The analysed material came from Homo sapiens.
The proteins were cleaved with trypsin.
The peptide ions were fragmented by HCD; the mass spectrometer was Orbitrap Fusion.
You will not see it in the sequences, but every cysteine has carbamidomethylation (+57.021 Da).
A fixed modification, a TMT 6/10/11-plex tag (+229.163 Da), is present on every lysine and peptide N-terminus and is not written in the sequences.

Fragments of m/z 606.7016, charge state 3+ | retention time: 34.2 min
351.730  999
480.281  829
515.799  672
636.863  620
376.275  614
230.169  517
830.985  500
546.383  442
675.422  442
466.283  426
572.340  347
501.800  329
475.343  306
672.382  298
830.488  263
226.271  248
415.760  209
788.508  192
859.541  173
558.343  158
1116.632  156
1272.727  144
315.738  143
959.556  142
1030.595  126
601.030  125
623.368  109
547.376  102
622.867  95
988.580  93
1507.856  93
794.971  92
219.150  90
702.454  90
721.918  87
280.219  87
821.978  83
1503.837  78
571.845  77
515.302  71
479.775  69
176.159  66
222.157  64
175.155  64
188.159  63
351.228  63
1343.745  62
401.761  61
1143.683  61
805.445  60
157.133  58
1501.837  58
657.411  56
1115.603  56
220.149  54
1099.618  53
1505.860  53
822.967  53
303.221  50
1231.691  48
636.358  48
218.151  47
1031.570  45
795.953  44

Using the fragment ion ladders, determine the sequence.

Precursor m/z 606.7016 at 3+ works out to 1817.083 Da neutral mass.

y series, C-terminal end first, starting from the mass of water plus a proton (19.018):
y1 376.275: +357.257 = K(+229.16)
y2 475.343: +99.068 = V
y3 546.383: +71.040 = A
y4 675.422: +129.039 = E
y5 788.508: +113.086 = L/I
y6 859.541: +71.033 = A
y7 988.580: +129.039 = E
y8 1116.632: +128.052 = Q
MH+ minus the last y ion: 701.46 = a gap that could be D + K(+229.16), after taking off the terminal +229.16

b series, N-terminal residue first, counted from a proton (1.007):
b2 702.454: +701.447 = a gap that could be D + K(+229.16), after taking off the terminal +229.16
b4 959.556: +257.102 = a gap that could be A + W, or C(+57.02) + P, or E + Q
b5 1030.595: +71.039 = A
b6 1143.683: +113.088 = L/I
b7 1272.727: +129.044 = E
b8 1343.745: +71.018 = A
Mass difference, last b ion to MH+ minus H2O: 456.33 = a gap that could be K(+229.16) + V

Combined: <701.447>QEALEAVK. These steps give only the mass of each gap. L stands for leucine or isoleucine, which have the same mass.

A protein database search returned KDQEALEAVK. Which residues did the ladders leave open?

- [TMT6plex]-K[TMT6plex]D: calculated 701.448, observed 701.447
Whole peptide: calculated 1817.087 Da, measured 1817.083.

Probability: 99%
Peak assignments: 230.169 (tag ion); 351.730 (b2++); 376.275 (y1); 415.760 (b3++); 475.343 (y2); 480.281 (b4++); 515.799 (b5++); 546.383 (y3); 572.340 (b6++); 601.030 (parent-NH3+++); 636.863 (b7++); 657.411 (y4-H2O); 672.382 (b8++); 675.422 (y4); 702.454 (b2); 721.918 (b9++); 788.508 (y5); 859.541 (y6); 959.556 (b4); 988.580 (y7); 1030.595 (b5); 1099.618 (y8-NH3); 1116.632 (y8); 1143.683 (b6); 1272.727 (b7); 1343.745 (b8)